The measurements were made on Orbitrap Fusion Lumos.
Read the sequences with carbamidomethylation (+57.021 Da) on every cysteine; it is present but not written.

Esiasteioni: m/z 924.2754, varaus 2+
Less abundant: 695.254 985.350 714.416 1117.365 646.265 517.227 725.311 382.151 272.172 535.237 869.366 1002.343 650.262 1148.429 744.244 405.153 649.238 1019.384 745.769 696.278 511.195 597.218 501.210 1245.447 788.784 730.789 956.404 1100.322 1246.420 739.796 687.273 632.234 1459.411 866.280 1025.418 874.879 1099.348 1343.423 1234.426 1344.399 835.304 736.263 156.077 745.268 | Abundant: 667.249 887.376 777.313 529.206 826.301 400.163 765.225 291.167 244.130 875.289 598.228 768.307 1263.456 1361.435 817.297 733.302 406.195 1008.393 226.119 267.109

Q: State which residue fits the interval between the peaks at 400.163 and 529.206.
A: The residue matching the gap of 129.043 is glutamate (E), residue mass 129.043.

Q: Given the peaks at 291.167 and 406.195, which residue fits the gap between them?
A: Gap: 115.028 | Match: aspartate (D) | Residue mass: 115.027

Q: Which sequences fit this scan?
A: FDHES[+79.9663]S[+79.9663]PGT[+79.9663]DEDKSG
Est. probability: 0.99

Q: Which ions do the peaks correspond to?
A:
  291.167 y(3)
  406.195 y(4)
  535.237 y(5)
  650.262 y(6)
  985.350 y(9)
  400.163 b(3)
  529.206 b(4)
  517.227 y(5)-H2O
  733.302 y(7)-H3PO4
  887.376 y(9)-H3PO4
  744.244 y(13)-H3PO4++
  382.151 b(3)-H2O
  511.195 b(4)-H2O
  598.228 b(5)-H3PO4
  765.225 b(6)-H3PO4
  1100.322 b(9)-H3PO4
  1459.411 b(12)-H3PO4
  501.210 a(4)
  875.289 precursor-H3PO4++